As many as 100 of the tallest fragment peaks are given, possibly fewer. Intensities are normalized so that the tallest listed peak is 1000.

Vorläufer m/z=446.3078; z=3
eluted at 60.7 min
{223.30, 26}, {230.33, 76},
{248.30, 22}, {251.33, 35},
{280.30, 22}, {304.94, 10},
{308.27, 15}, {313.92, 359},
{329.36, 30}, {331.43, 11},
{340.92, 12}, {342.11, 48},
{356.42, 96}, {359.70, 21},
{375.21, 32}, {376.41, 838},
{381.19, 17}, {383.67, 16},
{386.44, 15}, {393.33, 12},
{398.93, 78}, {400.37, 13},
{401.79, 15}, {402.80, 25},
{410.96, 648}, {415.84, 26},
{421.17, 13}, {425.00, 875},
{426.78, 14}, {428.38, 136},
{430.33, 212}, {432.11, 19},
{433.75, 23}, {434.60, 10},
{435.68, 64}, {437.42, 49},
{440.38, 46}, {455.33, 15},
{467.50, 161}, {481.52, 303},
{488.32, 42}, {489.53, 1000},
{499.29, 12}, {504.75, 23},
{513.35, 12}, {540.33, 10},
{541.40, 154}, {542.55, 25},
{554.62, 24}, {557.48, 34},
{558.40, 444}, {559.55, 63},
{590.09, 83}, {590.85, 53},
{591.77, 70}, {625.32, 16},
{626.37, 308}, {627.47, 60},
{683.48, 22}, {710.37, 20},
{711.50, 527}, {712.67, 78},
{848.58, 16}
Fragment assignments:
- y1 +K[TMT6plex], 376.41
- y2 +L, 489.53
- y3 +H, 626.37
- y3²⁺, 313.92
- y4²⁺ +K[Acetyl], 398.93
- b1 +[TMT6plex]-V, 329.36
- b2 +V, 428.38
- b3 +L, 541.40
- b4 +K[Acetyl], 711.50
- b4²⁺, 356.42
- b5²⁺ +H, 425.00
- b6²⁺ +L, 481.52
- b3 13C, 542.55
- y3 13C, 627.47
- b4 13C, 712.67
Proposed sequence: [TMT6plex]-VVLK[Acetyl]HLK[TMT6plex]
P(correct): 0.99
Other contenders: -
Mods: a TMT 6/10/11-plex tag on the N-terminus, acetylation on K4 and a TMT 6/10/11-plex tag on K7 | Calculated mass: 1335.9008 Da | Precursor error: +0.6 ppm | Matched intensity: 64% | Backbone bonds with an ion: 6 of 6 | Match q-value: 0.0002 | Taxon: Homo sapiens | Order not shown by the fragments: none

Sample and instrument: Biological source: Homo sapiens. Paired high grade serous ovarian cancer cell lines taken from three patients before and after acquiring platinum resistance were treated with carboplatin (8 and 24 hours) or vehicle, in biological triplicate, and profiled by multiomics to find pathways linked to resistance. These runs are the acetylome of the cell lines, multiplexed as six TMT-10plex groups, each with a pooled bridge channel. Experimental condition: material: cells; health: high grade serous ovarian cancer; extract: acetyl-lysine peptide enrichment (acetylome); multiplexed conditions: cell line pairs (platinum-sensitive and resistant), carboplatin 8 h, 24 h or vehicle, plus bridge channel. Peptides were produced with trypsin as the protease. MS instrument: Orbitrap Fusion | fragmentation: CID. Fragment masses are of low resolution, good to about 0.5 m/z.